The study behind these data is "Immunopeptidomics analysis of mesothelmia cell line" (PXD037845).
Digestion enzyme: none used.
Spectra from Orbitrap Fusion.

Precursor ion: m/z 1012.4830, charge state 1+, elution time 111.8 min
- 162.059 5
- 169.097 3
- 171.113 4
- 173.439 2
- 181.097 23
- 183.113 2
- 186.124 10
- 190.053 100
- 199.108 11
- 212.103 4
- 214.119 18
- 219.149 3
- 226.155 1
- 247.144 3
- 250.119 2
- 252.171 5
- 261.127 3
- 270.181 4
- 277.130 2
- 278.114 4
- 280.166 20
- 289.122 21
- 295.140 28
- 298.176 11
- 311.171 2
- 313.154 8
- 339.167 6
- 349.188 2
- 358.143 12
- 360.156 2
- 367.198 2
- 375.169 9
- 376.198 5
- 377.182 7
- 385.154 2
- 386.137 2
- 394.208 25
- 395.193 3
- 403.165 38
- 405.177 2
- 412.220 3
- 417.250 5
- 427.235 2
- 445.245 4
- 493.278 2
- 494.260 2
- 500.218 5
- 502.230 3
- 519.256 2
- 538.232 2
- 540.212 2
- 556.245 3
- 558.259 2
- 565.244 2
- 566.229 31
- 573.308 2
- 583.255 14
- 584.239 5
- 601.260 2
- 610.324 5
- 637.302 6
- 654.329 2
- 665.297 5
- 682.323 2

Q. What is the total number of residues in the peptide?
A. Length: 8 residues.

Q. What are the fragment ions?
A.
mz,ion
313.154,y2
412.220,y3
610.324,y5
190.053,b1
289.122,b2
403.165,b3
500.218,b4
601.260,b5
339.167,b3-CH4SO
583.255,b5-H2O
584.239,b5-NH3
682.323,b6-H2O
162.059,a1
261.127,a2
375.169,a3
171.113,PT-CO internal
181.097,PT-H2O internal
186.124,VN-CO internal
199.108,PT internal
212.103,NP internal
214.119,VN internal
219.149,VF-CO internal
247.144,VF internal
280.166,PTV-H2O internal
298.176,PTV internal
311.171,VNP internal
445.245,PTVF internal

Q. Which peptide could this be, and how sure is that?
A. [Acetyl]-M[Oxidation]VNPTVFF (0.99)

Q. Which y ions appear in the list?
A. y2, y3 and y5.

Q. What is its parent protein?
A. Peptidyl-prolyl cis-trans isomerase A (PPIA, P62937), residues 1 to 8.